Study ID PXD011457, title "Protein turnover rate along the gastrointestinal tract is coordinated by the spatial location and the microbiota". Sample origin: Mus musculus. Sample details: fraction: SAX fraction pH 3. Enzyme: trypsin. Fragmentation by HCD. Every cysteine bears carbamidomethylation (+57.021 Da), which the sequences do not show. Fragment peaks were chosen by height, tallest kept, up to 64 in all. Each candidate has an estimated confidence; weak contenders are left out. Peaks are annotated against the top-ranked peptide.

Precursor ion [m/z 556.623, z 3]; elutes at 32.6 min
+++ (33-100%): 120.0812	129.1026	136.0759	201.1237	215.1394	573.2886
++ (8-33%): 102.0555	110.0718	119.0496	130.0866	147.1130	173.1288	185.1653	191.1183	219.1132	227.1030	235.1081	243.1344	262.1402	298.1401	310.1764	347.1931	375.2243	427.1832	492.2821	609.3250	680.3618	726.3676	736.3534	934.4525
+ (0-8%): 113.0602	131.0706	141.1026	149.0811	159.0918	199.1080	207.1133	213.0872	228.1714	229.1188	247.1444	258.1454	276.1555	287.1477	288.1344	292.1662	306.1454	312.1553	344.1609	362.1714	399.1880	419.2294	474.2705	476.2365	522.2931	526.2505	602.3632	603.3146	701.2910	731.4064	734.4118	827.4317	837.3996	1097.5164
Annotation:
147.1130 → y1
276.1555 → y2
347.1931 → y3
476.2365 → y4
573.2886 → y5
287.1477 → y5++
736.3534 → y6
837.3996 → y7
934.4525 → y8
1097.5164 → y9
243.1344 → b2
734.4118 → b6
129.1026 → y1-H2O
130.0866 → y1-NH3
258.1454 → y2-H2O
215.1394 → a2
298.1401 → internal-PEA
344.1609 → internal-YPT-H2O
362.1714 → internal-YPT
427.1832 → internal-PEAE
492.2821 → internal-TVKY
102.0555 → imm(E)
136.0759 → imm(Y)
Proposed peptides:
  IETVKYPTYPEAEK, 99%
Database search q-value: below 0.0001
From protein: Alpha-(1,6)-fucosyltransferase (Fut8, Q9WTS2)
Protein positions: 562-575
Order not fixed by the main ion series: I1-E2, T3-K5